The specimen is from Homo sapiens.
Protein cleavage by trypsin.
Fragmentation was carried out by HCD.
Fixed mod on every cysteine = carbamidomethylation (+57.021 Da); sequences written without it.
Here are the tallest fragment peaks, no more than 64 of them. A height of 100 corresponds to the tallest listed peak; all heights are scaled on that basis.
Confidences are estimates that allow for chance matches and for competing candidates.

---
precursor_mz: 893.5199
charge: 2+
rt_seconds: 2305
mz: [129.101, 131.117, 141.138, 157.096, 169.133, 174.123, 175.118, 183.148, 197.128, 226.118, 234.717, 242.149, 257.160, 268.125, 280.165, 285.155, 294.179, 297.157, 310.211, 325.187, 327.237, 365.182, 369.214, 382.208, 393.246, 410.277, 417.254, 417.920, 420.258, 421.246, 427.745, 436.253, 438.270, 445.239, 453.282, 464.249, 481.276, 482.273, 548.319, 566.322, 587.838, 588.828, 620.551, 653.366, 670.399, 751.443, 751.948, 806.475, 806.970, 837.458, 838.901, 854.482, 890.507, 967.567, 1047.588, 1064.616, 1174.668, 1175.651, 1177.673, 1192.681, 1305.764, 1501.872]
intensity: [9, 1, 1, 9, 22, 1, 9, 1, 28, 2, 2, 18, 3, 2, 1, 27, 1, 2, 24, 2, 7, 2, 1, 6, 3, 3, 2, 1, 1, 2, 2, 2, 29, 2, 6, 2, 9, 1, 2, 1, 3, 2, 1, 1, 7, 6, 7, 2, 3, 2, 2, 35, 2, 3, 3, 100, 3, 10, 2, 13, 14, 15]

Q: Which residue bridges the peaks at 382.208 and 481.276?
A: The two peaks differ by 99.068; this matches valine (V), residue mass 99.068.

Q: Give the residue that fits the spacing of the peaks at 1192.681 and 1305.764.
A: The residue mass of leucine or isoleucine (L/I) is 113.084, which matches the gap of 113.083.

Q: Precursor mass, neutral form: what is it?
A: Evaluating 2 × (m/z − 1.00728) gives 1785.025 Da.

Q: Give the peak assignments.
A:
y1 +R: 175.12
y4 +GGK: 417.25
y7 +PGV: 670.40
y9 +PS: 854.48
y9++: 427.75
y10 +L: 967.57
y11 +P: 1064.62
y12 +Q: 1192.68
y13 +L: 1305.76
y15 +PV: 1501.87
y15++: 751.44
b1 +(carb)-L: 157.10
b2 +Q: 285.16
b3 +P: 382.21
b4 +V: 481.28
y7-NH3: 653.37
y9-NH3: 837.46
y11-NH3: 1047.59
y12-H2O: 1174.67
y12-NH3: 1175.65
y12-H2O++: 587.84
y16-NH3++: 806.97
b2-NH3: 268.13
b3-NH3: 365.18
b4-NH3: 464.25
a1: 129.10
a2: 257.16
a4: 453.28
internal-PV-CO: 169.13
internal-PV: 197.13
internal-QP: 226.12
internal-LQ: 242.15
internal-PVL: 310.21
internal-QPV: 325.19
internal-QPLP: 436.25
internal-QPVL: 438.27
y15++ isotope: 751.95

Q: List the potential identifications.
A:
1. (carb)-LQPVLQPLPSPGVGGKR, probability 99%

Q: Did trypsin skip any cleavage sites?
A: 1 missed, following K16.

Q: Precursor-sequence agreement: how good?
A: Referenced to the computed m/z of 893.5203, the error is -0.5 ppm.